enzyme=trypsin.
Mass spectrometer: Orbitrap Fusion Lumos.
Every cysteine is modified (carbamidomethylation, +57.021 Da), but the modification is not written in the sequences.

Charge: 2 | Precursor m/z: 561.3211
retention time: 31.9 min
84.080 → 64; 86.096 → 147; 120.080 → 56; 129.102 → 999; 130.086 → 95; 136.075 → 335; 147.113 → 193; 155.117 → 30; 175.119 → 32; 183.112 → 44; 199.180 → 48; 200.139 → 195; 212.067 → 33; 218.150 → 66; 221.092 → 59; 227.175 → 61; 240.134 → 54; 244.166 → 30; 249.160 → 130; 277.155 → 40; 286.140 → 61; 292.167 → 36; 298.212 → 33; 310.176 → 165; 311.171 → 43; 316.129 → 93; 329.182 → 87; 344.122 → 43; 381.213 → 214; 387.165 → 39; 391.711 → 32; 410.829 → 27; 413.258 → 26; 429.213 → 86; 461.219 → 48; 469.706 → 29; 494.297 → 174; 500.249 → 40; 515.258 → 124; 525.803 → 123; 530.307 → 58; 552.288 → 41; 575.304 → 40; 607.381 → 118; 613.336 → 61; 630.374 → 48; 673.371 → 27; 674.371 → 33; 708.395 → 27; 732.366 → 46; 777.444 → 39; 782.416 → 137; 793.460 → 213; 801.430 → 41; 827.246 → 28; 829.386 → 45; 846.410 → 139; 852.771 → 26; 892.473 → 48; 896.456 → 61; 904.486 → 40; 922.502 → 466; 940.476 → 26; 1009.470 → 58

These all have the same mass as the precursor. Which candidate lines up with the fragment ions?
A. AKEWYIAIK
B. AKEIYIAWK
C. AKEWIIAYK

Option C: AKEWIIAYK. Matched b and y ions stand at 8 for A, 6 for B and 11 for C.

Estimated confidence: very high
Interpreted peaks:
147.113: y1
310.176: y2
381.213: y3
494.297: y4
607.381: y5
793.460: y6
922.502: y7
525.803: y8²⁺
200.139: b2
329.182: b3
515.258: b4
129.102: y1-H2O
130.086: y1-NH3
292.167: y2-H2O
904.486: y7-H2O
183.112: b2-NH3
311.171: b3-H2O
199.180: int II-CO
227.175: int II
298.212: int IIA
316.129: int EW
429.213: int EWI
84.080: imm(K-NH3)
86.096: imm(L/I)
136.075: imm(Y)